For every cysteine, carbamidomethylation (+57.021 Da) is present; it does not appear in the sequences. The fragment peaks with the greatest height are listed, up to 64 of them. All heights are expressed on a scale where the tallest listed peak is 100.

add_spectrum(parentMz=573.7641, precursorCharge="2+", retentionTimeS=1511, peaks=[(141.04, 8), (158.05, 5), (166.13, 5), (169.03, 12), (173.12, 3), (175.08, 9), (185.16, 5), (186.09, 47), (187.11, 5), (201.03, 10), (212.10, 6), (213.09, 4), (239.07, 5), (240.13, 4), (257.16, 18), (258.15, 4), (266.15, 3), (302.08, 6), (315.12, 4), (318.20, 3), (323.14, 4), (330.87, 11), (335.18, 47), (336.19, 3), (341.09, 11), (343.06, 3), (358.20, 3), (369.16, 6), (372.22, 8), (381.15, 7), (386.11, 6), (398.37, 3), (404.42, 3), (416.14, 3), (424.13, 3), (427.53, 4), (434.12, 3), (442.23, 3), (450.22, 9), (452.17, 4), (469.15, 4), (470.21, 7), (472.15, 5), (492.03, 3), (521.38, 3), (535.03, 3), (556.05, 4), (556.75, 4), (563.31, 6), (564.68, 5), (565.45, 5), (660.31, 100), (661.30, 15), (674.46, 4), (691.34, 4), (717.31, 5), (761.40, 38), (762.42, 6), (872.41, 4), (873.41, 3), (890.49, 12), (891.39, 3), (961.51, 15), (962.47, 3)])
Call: ANAETPLDCR (prob. 99%)
PTMs: only the fixed ones
Elemental formula: C45H75N15O18S
Precursor error: +0.1 ppm
Matched intensity: 68%
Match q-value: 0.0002
Measured neutral mass: 1145.514 Da
Annotated peaks:
175.08,y1
335.18,y2
450.22,y3
563.31,y4
660.31,y5
330.87,y5^2
761.40,y6
890.49,y7
961.51,y8
186.09,b2
257.16,b3
386.11,b4
318.20,y2-17
872.41,y7-18
169.03,b2-17
239.07,b3-18
369.16,b4-17
469.15,b5-18
470.21,b5-17
358.20,a4
661.30,y5 isotope
762.42,y6 isotope
891.39,y7 isotope
962.47,y8 isotope

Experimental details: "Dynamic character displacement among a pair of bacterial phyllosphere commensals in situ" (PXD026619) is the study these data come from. Species in the dataset: Rhizobium sp. Leaf68 and Sphingomonas sp. Leaf257. The peptides come from proteins digested with trypsin. Fragmentation: HCD; instrument: Orbitrap Fusion. Fragment m/z values are accurate only to about 0.5.